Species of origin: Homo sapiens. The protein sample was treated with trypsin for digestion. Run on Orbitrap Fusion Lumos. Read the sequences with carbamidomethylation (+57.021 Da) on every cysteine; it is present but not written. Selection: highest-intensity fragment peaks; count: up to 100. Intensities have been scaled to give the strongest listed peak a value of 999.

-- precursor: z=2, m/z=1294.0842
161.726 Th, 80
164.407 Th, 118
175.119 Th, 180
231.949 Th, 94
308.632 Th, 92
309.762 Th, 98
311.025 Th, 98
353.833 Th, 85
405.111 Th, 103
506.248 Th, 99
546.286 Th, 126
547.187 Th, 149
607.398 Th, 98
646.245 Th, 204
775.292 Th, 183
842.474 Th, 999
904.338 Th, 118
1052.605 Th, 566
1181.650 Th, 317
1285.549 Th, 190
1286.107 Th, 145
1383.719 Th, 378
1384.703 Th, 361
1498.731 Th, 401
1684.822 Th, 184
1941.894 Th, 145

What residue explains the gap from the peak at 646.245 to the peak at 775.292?
That is a gap of 129.047, so it matches glutamate (E) (residue mass 129.043).

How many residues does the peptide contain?
Number of residues: 22.

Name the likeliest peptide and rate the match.
AADCEVEQWDSDEPIPAKELER
Confidence: almost certain
Alternatives: n/a

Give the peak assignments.
175.119: y1 +R
546.286: y4 +ELE
842.474: y7 +PAK
1052.605: y9 +PI
1181.650: y10 +E
1383.719: y12 +SD
1498.731: y13 +D
1684.822: y14 +W
1941.894: y16 +EQ
547.187: b5
646.245: b6 +V
775.292: b7 +E
1285.549: parent-NH3++

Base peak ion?
The signal at m/z 842.474 is annotated y7: the last 7 residues (PAKELER), charge 1+.